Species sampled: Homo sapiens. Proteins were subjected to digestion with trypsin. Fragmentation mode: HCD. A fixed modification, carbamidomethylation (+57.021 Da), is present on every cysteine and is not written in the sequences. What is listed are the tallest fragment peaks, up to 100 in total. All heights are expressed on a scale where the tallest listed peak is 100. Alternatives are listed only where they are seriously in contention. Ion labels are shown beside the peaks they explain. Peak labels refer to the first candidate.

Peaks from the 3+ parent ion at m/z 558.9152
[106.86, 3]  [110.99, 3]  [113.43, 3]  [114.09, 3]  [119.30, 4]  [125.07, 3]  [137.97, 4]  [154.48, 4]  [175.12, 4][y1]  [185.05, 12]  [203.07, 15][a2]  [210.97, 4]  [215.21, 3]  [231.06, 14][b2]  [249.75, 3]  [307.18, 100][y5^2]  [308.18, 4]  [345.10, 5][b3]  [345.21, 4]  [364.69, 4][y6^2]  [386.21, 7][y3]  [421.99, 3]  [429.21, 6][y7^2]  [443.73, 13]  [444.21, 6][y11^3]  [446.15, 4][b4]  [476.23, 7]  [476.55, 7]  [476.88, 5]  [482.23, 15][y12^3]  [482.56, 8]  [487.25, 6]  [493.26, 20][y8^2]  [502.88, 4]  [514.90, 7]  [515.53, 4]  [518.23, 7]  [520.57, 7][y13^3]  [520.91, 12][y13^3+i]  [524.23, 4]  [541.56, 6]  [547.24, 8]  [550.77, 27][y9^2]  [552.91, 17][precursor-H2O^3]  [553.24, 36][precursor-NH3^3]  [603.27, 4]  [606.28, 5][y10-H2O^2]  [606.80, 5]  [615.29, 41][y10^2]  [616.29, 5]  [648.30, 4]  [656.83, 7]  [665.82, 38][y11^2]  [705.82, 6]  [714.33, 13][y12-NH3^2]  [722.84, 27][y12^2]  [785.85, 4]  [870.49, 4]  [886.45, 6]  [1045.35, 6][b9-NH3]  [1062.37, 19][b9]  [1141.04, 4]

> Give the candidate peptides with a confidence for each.
DDNTEDKEDARPNR
ID confidence: near certain, 99%